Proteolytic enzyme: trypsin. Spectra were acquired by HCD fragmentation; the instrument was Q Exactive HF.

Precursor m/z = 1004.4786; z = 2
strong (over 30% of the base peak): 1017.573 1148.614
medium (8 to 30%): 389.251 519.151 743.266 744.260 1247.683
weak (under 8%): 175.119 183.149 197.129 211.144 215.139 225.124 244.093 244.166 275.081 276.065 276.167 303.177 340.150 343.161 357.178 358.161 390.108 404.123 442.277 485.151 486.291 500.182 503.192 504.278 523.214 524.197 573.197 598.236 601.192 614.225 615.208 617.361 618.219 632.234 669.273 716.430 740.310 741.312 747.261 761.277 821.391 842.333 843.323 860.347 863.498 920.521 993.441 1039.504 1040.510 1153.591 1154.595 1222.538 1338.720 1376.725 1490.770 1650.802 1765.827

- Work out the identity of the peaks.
  y1 +R 175.119
y2 +T 276.167
y3 +L 389.251
y4 +D 504.278
y5 +L 617.361
y6 +V 716.430
y7 +F 863.498
y8 +G 920.521
y9 +P 1017.573
y10 +M 1148.614
y11 +V 1247.683
y12 +E 1376.725
y13 +N 1490.770
y14 +C(cam) 1650.802
y15 +D 1765.827
b3 +EID 358.161
b5 +C(cam)N 632.234
b6 +E 761.277
b7 +V 860.347
b2-H2O 225.124
b3-H2O 340.150
b4-H2O 500.182
b5-H2O 614.225
b5-NH3 615.208
b6-H2O 743.266
b7-H2O 842.333
b7-NH3 843.323
a2 215.139
internal-NE 244.093
internal-C(cam)N 275.081
internal-DC(cam) 276.065
internal-NEV 343.161
internal-DC(cam)N 390.108
internal-C(cam)NE 404.123
internal-IDC(cam)N 503.192
internal-DC(cam)NE 519.151

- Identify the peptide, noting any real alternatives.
  EIDC(cam)NEVMPGFVLDLTR, 99%

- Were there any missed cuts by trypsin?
  No missed cleavages.